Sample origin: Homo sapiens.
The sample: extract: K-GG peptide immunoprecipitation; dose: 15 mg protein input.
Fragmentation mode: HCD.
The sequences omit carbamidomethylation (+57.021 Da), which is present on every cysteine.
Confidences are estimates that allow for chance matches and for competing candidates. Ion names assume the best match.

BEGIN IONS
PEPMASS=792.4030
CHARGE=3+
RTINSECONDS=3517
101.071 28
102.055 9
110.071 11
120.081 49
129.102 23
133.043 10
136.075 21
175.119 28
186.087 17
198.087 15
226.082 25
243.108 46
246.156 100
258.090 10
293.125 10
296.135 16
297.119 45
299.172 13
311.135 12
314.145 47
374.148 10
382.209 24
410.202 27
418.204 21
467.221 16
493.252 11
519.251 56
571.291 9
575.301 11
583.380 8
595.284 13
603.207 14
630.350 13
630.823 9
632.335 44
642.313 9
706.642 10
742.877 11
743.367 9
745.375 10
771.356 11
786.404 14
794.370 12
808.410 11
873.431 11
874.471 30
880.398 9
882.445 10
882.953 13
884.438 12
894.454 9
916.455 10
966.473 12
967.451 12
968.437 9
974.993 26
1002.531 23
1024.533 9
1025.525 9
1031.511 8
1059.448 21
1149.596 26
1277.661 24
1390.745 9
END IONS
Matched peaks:
m/z 632.335: y6
m/z 1277.661: y11
m/z 1390.745: y12 +I
m/z 882.445: y15^2+ +MQN
m/z 974.993: y17^2+ +GQ
m/z 243.108: b2 +QN
m/z 314.145: b3 +A
m/z 630.350: y11-18^2+
m/z 630.823: y11-17^2+
m/z 808.410: y14-17^2+
m/z 873.431: y15-18^2+
m/z 966.473: y17-17^2+
m/z 226.082: b2-17
m/z 296.135: b3-18
m/z 297.119: b3-17
m/z 410.202: b4-17
m/z 467.221: b5-17
m/z 595.284: b6-17
m/z 967.451: b9-18
m/z 968.437: b9-17
m/z 101.071: a1
m/z 786.404: p-18^3+
m/z 186.087: internal-NA
m/z 299.172: internal-NAL
m/z 374.148: internal-MQN
m/z 120.081: imm. F
m/z 882.953: y15^2+ iso1
Best candidate: QNALGQMQNIQ[+0.9840]FQKITGDARI
Estimated confidence: tentative, 45%
Not ruled out: QNALGQMQNIQFQ[+0.9840]KITGDARI (tentative, 40%); something else (speculative, 15%)
Protein match: Centrosomal protein of 78 kDa (CEP78, Q5JTW2)
Location: 589-609
Observed mass: 2374.187 Da